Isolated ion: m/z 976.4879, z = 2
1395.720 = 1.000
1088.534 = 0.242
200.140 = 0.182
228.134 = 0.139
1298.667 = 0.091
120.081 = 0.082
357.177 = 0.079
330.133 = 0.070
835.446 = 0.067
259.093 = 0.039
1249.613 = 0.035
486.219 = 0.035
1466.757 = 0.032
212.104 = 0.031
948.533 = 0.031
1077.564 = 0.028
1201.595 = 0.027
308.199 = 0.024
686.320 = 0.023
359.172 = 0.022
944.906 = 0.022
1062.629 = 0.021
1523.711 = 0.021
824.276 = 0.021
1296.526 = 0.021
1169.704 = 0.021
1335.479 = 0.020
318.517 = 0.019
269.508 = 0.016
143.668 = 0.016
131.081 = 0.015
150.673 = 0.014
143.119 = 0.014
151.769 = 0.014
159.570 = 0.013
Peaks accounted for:
y13 1395.720
y10 1088.534
a2 200.140
b2 228.134
y12 1298.667
b3 357.177
int. EEA 330.133
int. EE 259.093
b4 486.219
y14 1466.757
int. PPL 308.199
Peptide: NIEEAPPLPVAMEIEGDK
ID confidence: fairly confident
Next best: none in contention
Elemental formula: C85H138N20O30S | Intensity explained: 76% | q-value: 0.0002 | Protein match: Formin-binding protein 4-like (LOC113505807, A0A7E5WWB1) | Protein positions: 395-412 | Order not shown by the fragments: N1-I2, P7-L8, P9-K18

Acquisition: Species in the dataset: Spodoptera frugiperda and Trichoplusia ni. Conditions of this sample: strain: High Five; material: cells; extract: tryptic peptides, high pH reversed-phase prefractionated; method: MaxQuant Andromeda peak list, HCD FTMS. Cleaved with trypsin. Fragment peaks have been charge-reduced to 1+ wherever their charge could be determined.